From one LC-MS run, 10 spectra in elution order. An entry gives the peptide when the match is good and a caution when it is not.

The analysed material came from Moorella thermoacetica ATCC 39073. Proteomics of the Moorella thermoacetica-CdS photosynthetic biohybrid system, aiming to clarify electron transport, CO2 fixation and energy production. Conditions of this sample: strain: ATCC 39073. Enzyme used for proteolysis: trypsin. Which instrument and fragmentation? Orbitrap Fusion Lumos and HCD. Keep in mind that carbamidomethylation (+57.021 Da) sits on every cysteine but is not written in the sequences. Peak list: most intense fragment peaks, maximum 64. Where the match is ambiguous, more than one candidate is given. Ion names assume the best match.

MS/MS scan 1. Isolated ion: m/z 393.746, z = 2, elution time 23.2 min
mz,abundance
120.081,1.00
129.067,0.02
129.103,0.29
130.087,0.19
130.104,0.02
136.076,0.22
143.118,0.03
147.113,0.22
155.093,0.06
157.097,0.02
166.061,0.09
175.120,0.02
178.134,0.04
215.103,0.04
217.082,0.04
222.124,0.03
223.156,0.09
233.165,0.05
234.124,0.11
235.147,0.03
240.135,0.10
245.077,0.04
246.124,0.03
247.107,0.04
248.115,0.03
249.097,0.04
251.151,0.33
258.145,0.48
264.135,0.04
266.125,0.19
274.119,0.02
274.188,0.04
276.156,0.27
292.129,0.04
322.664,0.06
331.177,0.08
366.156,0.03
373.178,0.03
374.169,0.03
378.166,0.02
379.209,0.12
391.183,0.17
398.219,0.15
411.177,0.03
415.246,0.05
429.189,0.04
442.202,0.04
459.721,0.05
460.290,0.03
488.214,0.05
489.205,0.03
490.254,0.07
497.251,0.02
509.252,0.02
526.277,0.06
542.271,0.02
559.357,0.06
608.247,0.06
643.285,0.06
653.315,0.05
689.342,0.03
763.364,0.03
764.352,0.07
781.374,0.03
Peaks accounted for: 175.120 [y1], 460.290 [y4], 559.357 [y5]
First choice: NLVALTR
Confidence: 55%
Not ruled out: something unlisted (45%)
Probably mixed in: FLHQYVDEK, 3+, precursor 393.53. Ions: 147.113 [y1], 276.156 [y2], 391.183 [y3], 398.219 [b3], 490.254 [y4], 526.277 [b4], 653.315 [y5], 689.342 [b5], 781.374 [y6]

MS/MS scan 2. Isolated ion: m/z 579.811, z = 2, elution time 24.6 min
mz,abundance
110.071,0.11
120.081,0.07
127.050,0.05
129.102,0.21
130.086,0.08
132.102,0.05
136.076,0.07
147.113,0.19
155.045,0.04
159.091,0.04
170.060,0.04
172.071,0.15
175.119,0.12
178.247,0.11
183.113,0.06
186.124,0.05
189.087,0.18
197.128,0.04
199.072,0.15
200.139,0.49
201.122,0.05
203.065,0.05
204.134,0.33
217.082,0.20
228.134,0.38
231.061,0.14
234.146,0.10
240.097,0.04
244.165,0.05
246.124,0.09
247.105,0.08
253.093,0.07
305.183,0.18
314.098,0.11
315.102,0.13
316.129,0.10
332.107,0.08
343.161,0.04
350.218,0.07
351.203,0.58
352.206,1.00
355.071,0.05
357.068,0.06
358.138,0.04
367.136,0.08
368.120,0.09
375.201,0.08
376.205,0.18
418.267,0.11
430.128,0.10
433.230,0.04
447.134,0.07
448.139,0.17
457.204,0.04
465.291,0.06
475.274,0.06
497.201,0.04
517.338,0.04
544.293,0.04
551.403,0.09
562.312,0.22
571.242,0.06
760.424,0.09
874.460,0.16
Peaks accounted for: 129.102 [y1-H2O], 130.086 [y1-NH3], 147.113 [y1], 155.045 [b2-NH3], 172.071 [b2], 234.146 [y2], 305.183 [y3], 418.267 [y4], 497.201 [b5-NH3], 517.338 [y5], 760.424 [y7], 874.460 [y8]
First choice: GNLNDQVIASK
Confidence: 90%
Matched intensity: 17%

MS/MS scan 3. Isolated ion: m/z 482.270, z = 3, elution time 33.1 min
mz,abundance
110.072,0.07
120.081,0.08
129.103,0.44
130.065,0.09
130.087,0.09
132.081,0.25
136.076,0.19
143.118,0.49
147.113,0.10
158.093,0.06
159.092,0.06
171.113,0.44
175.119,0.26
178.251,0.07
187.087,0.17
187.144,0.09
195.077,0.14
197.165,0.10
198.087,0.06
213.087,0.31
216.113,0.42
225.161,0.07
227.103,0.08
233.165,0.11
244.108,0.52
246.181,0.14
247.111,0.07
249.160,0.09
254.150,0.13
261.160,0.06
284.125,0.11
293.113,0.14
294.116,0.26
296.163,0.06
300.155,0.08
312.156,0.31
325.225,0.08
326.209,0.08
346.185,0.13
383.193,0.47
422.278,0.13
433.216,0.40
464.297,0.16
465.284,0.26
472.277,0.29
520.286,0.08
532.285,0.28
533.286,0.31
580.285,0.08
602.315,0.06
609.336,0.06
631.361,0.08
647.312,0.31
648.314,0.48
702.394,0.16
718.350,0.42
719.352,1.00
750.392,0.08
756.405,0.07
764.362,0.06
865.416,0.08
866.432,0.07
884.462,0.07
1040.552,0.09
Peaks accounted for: 110.072 [imm H], 120.081 [imm F], 129.103 [y1-H2O], 130.087 [y1-NH3], 136.076 [imm Y], 147.113 [y1], 225.161 [b2-NH3], 246.181 [y2], 296.163 [y5-H2O++], 472.277 [y4], 602.315 [y10++], 609.336 [y5], 756.405 [y6], 884.462 [y7], 1040.552 [y9]
First choice: KLYGVQFHPEVK
Confidence: 90%
Matched intensity: 16%
Probably mixed in: GWADVSGGGR, 2+, precursor 481.23. Ions: 175.119 [y1], 244.108 [b2], 346.185 [y4], 433.216 [y5], 532.285 [y6], 647.312 [y7], 718.350 [y8]

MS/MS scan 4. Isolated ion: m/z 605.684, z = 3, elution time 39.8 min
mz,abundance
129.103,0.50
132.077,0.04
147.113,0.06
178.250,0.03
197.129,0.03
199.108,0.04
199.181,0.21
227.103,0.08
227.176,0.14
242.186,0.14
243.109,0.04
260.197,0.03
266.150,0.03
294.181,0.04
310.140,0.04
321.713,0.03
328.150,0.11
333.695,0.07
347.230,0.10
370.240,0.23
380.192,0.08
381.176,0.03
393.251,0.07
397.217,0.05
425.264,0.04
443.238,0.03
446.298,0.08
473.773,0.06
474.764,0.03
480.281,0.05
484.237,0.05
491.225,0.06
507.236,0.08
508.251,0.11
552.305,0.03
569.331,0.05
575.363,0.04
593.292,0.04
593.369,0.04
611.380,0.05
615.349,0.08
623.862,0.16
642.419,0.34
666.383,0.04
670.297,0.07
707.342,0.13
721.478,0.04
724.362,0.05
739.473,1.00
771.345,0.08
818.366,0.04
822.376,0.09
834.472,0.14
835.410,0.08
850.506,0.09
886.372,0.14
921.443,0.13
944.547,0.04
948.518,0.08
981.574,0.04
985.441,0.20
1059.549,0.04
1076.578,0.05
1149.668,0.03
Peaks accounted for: 129.103 [y1-H2O], 147.113 [y1], 197.129 [int(PV)], 199.108 [int(TP)], 227.103 [int(PE)], 242.186 [b2], 243.109 [int(NQ)], 260.197 [y2], 266.150 [int(PPA)], 294.181 [int(PPV)], 310.140 [int(PET-H2O)], 321.713 [y6++], 328.150 [int(PET)], 333.695 [b6++], 347.230 [y3], 370.240 [y7++], 380.192 [int(PPAN)], 393.251 [int(PPVV)], 425.264 [y8-H2O++], 446.298 [y4], 474.764 [b9++], 480.281 [int(PPVVS)], 508.251 [int(PPANQ)], 552.305 [b5-NH3], 569.331 [b5], 593.292 [int(PETPPA)], 593.369 [int(PPVVSL)], 615.349 [y12-NH3++], 623.862 [y12++], 642.419 [y6], 666.383 [b6], 739.473 [y7], 834.472 [b8], 850.506 [y8-NH3], 948.518 [b9], 981.574 [y9], 1059.549 [b10-NH3], 1076.578 [b10], 1149.668 [y11]
First choice: LKPETPPANQPPVVSLK
Confidence: 99%
Matched intensity: 69%
Probably mixed in: LIVDTYGGM[+15.9949]AR, 2+, precursor 606.31. Ions: 227.176 [b2], 507.236 [y5], 670.297 [y6], 771.345 [y7], 886.372 [y8], 985.441 [y9]

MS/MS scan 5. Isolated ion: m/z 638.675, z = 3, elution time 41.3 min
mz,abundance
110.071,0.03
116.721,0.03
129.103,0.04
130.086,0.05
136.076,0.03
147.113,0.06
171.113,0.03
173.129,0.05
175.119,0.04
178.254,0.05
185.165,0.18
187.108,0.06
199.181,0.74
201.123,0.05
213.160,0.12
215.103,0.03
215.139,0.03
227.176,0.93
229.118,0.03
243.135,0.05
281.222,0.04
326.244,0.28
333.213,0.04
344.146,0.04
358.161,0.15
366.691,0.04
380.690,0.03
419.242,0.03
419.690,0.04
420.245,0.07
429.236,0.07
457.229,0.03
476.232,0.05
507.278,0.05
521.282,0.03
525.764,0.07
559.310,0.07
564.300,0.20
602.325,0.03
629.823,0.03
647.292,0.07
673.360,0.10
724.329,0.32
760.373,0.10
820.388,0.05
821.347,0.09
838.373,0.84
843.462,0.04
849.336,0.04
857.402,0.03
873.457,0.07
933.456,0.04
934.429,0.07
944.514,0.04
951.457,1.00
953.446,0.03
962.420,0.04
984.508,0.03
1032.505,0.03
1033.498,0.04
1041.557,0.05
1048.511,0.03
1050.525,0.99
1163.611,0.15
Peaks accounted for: 110.071 [imm H], 129.103 [y1-H2O], 130.086 [y1-NH3], 147.113 [y1], 187.108 [b2], 380.690 [b7++], 521.282 [y10++], 559.310 [y5], 647.292 [b6], 673.360 [y6], 760.373 [b7], 843.462 [y8], 873.457 [b8], 944.514 [y9], 1041.557 [y10]
First choice: VSDHHALIPTAVNPDLSK
Confidence: 90%
Matched intensity: 10%
Probably mixed in: ILVLNCGSSSVK, 2+, precursor 638.85. Ions: 227.176 [b2], 326.244 [b3], 333.213 [y3], 420.245 [y4], 507.278 [y5], 564.300 [y6], 724.329 [y7], 838.373 [y8], 951.457 [y9], 1050.525 [y10], 1163.611 [y11]

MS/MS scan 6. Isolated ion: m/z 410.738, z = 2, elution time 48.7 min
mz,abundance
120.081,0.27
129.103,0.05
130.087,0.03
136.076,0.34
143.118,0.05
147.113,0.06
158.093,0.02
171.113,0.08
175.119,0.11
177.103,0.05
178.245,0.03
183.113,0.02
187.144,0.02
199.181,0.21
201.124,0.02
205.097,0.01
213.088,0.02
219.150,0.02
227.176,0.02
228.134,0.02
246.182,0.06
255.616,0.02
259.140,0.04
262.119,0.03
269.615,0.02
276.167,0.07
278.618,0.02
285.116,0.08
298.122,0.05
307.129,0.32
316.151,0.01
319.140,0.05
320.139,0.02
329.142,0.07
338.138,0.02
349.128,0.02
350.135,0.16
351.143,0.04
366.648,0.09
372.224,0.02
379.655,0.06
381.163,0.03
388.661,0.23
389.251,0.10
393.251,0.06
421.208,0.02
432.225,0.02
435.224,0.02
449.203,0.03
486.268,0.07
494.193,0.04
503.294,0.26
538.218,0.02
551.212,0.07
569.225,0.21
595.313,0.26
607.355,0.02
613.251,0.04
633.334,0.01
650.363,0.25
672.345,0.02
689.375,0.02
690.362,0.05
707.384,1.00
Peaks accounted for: 120.081 [imm F], 143.118 [a2], 158.093 [y1-NH3], 171.113 [b2], 175.119 [y1], 177.103 [int(GF-CO)], 205.097 [int(GF)], 228.134 [int(NL)], 259.140 [y2-NH3], 262.119 [int(FN)], 276.167 [y2], 319.140 [int(GFN)], 372.224 [y3-NH3], 389.251 [y3], 432.225 [b4], 486.268 [y4-NH3], 503.294 [y4], 633.334 [y5-NH3], 650.363 [y5], 689.375 [y6-H2O], 690.362 [y6-NH3], 707.384 [y6]
First choice: IGFNLTR
Confidence: 99%
Matched intensity: 47%

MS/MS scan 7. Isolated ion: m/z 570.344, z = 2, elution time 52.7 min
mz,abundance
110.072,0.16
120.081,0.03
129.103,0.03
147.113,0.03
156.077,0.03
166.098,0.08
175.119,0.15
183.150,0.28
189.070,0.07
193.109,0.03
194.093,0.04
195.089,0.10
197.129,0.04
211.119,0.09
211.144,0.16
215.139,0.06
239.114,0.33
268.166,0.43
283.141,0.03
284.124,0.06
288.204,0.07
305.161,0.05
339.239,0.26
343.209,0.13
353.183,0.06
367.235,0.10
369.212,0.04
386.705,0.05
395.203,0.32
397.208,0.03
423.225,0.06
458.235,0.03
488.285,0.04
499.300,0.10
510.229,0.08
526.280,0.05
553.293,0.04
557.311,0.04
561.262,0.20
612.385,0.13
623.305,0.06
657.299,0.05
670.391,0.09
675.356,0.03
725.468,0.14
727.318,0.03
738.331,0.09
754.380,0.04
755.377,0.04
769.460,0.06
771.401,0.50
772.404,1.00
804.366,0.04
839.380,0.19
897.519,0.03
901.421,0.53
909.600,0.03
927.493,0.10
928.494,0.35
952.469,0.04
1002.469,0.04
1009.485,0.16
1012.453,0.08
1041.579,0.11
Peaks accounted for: 175.119 [y1], 284.124 [b3-H2O], 397.208 [b4-H2O], 499.300 [y5], 612.385 [y6], 725.468 [y7]
First choice: ETAIIIGAPVR
Confidence: 90%
Matched intensity: 8%
Probably mixed in: MGLTDAEFEK, 2+, precursor 570.77. Ions: 147.113 [y1], 189.070 [b2], 423.225 [y3], 623.305 [y5], 738.331 [y6], 839.380 [y7], 952.469 [y8], 1009.485 [y9]

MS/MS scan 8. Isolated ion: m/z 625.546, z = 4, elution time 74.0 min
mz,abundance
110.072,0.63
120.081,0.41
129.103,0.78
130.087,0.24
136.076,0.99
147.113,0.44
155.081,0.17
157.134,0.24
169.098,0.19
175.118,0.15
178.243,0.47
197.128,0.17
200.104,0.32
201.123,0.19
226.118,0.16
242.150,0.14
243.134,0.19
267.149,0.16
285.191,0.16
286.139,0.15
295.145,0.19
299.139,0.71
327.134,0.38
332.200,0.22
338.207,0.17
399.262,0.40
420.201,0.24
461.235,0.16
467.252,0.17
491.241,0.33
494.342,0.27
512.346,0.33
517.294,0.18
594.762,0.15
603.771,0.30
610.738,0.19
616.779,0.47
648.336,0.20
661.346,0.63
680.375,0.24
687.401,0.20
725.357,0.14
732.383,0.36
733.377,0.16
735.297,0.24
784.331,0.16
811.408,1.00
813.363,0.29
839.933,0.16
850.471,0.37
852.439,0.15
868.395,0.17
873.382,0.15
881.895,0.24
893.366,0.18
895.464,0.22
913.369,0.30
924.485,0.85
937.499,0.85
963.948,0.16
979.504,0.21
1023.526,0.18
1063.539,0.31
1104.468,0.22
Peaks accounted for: 110.072 [imm H], 120.081 [imm F], 129.103 [y1-H2O], 130.087 [y1-NH3], 136.076 [imm Y], 147.113 [y1], 461.235 [y4], 813.363 [b13++], 873.382 [b14-NH3++], 881.895 [b14++]
First choice: KESTQEEFFHTFNHLYEANK
Confidence: 60%
Not ruled out: something unlisted (40%)
Probably mixed in: AGALSYADGLLAK, 2+, precursor 625.34. Ions: 200.104 [b3], 687.401 [y7], 850.471 [y8], 937.499 [y9]

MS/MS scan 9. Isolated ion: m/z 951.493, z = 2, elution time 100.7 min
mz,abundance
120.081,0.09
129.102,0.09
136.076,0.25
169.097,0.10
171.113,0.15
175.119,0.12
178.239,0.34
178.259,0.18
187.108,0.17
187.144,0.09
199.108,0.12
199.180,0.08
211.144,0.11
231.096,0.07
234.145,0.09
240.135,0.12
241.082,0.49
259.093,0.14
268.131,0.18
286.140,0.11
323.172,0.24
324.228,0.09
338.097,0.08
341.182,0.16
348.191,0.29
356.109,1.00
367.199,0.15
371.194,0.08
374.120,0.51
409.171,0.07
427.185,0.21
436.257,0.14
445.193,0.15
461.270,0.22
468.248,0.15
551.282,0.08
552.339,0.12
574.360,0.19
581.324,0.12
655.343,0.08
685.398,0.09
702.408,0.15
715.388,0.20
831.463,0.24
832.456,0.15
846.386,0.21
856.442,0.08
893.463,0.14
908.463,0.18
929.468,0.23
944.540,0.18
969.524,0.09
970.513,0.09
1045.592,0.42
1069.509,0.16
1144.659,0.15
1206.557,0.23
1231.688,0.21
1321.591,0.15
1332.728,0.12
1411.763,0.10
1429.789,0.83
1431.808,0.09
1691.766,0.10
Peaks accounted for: 129.102 [y1-H2O], 169.097 [int(SV-H2O)], 171.113 [int(PT-CO)], 187.108 [int(SV)], 199.108 [int(PT)], 231.096 [a2], 234.145 [y2], 241.082 [b2-H2O], 259.093 [b2], 268.131 [int(PTS-H2O)], 286.140 [int(PTS)], 348.191 [y3], 356.109 [b3-H2O], 371.194 [int(IEQ)], 374.120 [b3], 461.270 [y4], 574.360 [y5], 685.398 [y6-NH3], 702.408 [y6], 831.463 [y7], 944.540 [y8], 1045.592 [y9], 1144.659 [y10], 1231.688 [y11], 1332.728 [y12], 1411.763 [y13-H2O], 1429.789 [y13]
First choice: EEDVPTSVTIEQLLNSK
Confidence: 99%
Matched intensity: 55%

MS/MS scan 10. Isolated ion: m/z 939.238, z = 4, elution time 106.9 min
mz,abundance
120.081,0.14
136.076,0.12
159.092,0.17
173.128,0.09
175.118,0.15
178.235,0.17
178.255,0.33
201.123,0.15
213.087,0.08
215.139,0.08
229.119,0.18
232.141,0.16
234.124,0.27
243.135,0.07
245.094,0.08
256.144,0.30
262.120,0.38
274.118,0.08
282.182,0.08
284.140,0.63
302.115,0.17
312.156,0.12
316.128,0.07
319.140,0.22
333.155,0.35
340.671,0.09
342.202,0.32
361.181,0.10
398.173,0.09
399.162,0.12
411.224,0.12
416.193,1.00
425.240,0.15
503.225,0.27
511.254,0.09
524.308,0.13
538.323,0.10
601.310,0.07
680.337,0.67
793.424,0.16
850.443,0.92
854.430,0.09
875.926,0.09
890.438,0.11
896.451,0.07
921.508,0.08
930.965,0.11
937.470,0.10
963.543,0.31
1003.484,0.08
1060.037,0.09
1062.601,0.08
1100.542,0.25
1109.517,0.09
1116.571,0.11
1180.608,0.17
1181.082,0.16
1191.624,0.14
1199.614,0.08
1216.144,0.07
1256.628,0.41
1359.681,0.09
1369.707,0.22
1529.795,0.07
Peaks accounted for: 120.081 [imm F], 136.076 [imm Y], 175.118 [y1], 234.124 [a2], 245.094 [b2-NH3], 262.120 [b2], 312.156 [int(PDV)], 316.128 [b3-NH3], 333.155 [b3], 340.671 [y6++], 342.202 [int(LEV)], 411.224 [int(PDVV)], 680.337 [y6], 793.424 [y7], 850.443 [y8], 890.438 [b8], 963.543 [y9], 1062.601 [y10], 1191.624 [y11]
First choice: NFAPDVVFNALHGKPGEDGSVQGLLEVLGLPYTGSR
Confidence: 90%
Matched intensity: 38%